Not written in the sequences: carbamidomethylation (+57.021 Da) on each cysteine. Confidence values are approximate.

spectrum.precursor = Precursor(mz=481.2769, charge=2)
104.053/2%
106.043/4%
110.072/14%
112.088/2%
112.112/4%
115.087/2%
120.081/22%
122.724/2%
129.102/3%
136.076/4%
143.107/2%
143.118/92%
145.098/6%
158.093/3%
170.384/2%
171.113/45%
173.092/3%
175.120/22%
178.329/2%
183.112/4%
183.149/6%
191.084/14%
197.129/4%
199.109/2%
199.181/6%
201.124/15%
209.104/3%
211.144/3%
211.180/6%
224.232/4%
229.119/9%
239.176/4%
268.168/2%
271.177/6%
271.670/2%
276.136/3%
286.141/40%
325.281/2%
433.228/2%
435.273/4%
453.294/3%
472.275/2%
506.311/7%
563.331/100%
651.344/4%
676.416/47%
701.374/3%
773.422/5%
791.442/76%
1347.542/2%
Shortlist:
1) GLDLGAFIR - 99%
Modifications: none
Formula: C44H72N12O12
Calculated mass: 960.5393 Da
Precursor error: -0.0 ppm
Matched intensity: 79%
Cleavages seen: 6 of 8
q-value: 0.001
Protein: Ribonuclease 3 (rnc, A0ABY3YYC7)
Protein positions: 109-117
Measured neutral mass: 960.539 Da
Labelled peaks:
104.053/2% <?>
106.043/4% <?>
110.072/14% <?>
112.088/2% <immonium R-17>
112.112/4% <?>
115.087/2% <?>
120.081/22% <immonium F>
122.724/2% <?>
129.102/3% <?>
136.076/4% <?>
143.107/2% <?>
143.118/92% <a_2>
145.098/6% <?>
158.093/3% <y_1-17>
170.384/2% <?>
171.113/45% <b_2>
173.092/3% <?>
175.120/22% <y_1>
178.329/2% <?>
183.112/4% <?>
183.149/6% <?>
191.084/14% <?>
197.129/4% <?>
199.109/2% <?>
199.181/6% <?>
201.124/15% <internal LD-28>
209.104/3% <?>
211.144/3% <?>
211.180/6% <?>
224.232/4% <?>
229.119/9% <internal LD>
239.176/4% <?>
268.168/2% <?>
271.177/6% <y_2-17>
271.670/2% <?>
276.136/3% <internal GAF>
286.141/40% <b_3>
325.281/2% <?>
433.228/2% <?>
435.273/4% <y_3>
453.294/3% <?>
472.275/2% <precursor-18^2>
506.311/7% <y_4>
563.331/100% <y_5>
651.344/4% <?>
676.416/47% <y_6>
701.374/3% <?>
773.422/5% <?>
791.442/76% <y_7>
1347.542/2% <?>

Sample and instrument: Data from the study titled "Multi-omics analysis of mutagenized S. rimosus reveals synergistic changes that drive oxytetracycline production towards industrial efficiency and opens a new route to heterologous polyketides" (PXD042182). Sample organism: Streptomyces rimosus subsp. rimosus. Experimental condition: material: cells. Proteins were subjected to digestion with trypsin. Instrument for these spectra: Q Exactive HF. Peaks come from MaxQuant's processed lists, in which most multiply charged fragments are given as 1+.